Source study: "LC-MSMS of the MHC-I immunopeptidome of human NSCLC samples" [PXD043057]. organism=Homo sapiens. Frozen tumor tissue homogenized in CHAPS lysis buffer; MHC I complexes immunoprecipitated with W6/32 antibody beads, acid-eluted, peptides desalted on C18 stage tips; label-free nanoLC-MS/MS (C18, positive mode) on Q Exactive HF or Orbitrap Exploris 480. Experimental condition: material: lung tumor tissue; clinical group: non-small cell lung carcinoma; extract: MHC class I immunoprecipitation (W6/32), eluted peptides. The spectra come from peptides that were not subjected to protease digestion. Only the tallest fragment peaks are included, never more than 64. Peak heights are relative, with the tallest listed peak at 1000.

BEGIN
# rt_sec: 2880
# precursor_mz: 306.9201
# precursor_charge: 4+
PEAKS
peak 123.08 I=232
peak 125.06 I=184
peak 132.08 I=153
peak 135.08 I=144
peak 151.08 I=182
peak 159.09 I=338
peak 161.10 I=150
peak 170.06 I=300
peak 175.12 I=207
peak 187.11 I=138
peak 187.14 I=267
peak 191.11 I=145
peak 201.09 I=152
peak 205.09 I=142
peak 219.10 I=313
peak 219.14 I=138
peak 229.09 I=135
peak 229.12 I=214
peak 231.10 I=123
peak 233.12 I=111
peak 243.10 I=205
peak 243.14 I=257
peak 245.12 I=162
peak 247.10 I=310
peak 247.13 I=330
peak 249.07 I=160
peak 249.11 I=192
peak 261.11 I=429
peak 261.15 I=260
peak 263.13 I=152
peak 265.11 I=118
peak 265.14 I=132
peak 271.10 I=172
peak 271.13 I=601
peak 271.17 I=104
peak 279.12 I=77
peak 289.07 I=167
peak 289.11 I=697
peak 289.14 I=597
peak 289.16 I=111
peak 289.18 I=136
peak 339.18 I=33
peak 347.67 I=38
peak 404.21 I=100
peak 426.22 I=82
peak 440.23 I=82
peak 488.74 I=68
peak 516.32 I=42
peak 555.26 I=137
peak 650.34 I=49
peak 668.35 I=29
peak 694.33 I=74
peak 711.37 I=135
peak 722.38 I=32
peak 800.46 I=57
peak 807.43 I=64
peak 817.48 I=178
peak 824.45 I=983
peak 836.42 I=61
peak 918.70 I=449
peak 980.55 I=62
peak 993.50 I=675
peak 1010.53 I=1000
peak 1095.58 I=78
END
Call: TIWLREHNR, 0.75; alternatively TLWLREHNR, 0.25
Measured neutral mass: 1223.651 Da
Fragment ions for the first candidate:
m/z 1010.53: y7+
m/z 824.45: y6+
m/z 993.50: y7-NH3+
m/z 159.09: imm W
m/z 187.14: a2+
m/z 175.12: y1+
m/z 555.26: y4+
m/z 711.37: y5+
m/z 289.16: y2+
m/z 404.21: y6-NH3++
m/z 426.22: y3+
m/z 694.33: y5-NH3+
m/z 807.43: y6-NH3+
m/z 347.67: y5-NH3++